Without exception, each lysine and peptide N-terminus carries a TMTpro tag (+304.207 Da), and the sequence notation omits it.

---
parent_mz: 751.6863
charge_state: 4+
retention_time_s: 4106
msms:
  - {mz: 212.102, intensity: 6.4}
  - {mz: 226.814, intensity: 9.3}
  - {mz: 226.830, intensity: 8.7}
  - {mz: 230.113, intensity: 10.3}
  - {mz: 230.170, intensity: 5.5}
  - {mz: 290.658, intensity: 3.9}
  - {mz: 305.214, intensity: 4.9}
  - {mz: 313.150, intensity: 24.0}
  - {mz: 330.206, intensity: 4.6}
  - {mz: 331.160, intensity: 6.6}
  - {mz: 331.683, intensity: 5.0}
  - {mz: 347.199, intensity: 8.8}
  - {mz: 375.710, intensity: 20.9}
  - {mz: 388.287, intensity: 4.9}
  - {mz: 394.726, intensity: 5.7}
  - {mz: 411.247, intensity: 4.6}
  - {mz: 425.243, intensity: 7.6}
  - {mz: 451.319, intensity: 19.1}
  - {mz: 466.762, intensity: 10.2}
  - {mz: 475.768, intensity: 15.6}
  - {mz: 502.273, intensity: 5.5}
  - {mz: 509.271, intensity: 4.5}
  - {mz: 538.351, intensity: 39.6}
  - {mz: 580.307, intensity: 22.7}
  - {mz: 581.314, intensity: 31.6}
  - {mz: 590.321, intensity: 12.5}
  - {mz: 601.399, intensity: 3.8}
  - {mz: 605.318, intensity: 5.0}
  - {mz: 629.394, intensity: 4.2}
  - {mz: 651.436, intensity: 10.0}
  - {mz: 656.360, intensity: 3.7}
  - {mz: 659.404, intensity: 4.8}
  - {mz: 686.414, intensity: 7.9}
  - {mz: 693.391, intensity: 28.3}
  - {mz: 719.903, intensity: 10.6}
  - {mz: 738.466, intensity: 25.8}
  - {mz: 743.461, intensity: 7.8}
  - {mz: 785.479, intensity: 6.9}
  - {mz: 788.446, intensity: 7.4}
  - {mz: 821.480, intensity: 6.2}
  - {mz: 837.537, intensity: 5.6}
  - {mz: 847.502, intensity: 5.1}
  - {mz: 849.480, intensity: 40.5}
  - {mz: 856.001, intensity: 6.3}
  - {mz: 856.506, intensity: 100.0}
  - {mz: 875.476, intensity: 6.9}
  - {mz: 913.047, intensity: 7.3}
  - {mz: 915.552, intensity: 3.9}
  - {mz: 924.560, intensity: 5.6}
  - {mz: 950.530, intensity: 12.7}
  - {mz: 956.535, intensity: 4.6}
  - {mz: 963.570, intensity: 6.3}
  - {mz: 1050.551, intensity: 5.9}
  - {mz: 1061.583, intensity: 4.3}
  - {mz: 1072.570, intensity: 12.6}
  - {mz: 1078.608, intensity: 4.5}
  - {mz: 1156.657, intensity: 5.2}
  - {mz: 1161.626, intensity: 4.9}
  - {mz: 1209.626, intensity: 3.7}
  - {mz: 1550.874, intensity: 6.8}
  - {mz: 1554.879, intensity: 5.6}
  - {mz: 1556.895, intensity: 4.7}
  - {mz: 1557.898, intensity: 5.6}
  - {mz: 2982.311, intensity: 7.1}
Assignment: GM(ox)ALGVTQTLPEKESVSLSK
Probability: 99%
Modifications: oxidation on M2 | Formula: C113[13C]21H230N26[15N]6O41S | Monoisotopic mass: 3002.7144 Da | Precursor error: +0.6 ppm | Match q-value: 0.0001 | Species: Bdellovibrio bacteriovorus | Precursor neutral mass: 3002.716 Da | Residues the ladder does not order: G1-M2, G5-V6, P11-E12, K13-E14
Fragment assignments: y1 +K (451.319), y2 +S (538.351), y3 +L (651.436), y4 +S (738.466), y5 +V (837.537), y6 +S (924.560), y8++ +KE (743.461), y10++ +PE (856.506), y11++ +L (913.047), y12++ +T (963.570), b2 +GM(ox) (509.271), b3 +A (580.307), b4 +L (693.391), b6 +GV (849.480), b7 +T (950.530), y10-H2O++ (847.502), b4-CH4SO (629.394), b5-CH4SO (686.414), b6-CH4SO (785.479), b9-H2O (1161.626), a6 (821.480), internal TQ-H2O (212.102), internal TQ (230.113), internal TQT-H2O (313.150), internal TQT (331.160), internal PEK (659.404), internal PEKE (788.446), internal PEKES (875.476), cleaved tag (305.214)
Probably mixed in: ALGIAGQMHGATLLDAQQR/3 at m/z 752.41, with y4 (502.273), b7 (915.552), y10 (1072.570), y11 (1209.626)

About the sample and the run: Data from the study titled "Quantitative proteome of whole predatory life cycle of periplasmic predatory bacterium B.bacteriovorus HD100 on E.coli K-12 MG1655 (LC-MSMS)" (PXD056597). Species: Bdellovibrio bacteriovorus HD100. Recorded for this sample: strain: HD100 and K-12 MG1655; material: cell pellet; genotype: wild type; medium: Ca/HEPES buffer. The proteins had been digested by trypsin. The instrument was Orbitrap Fusion Lumos.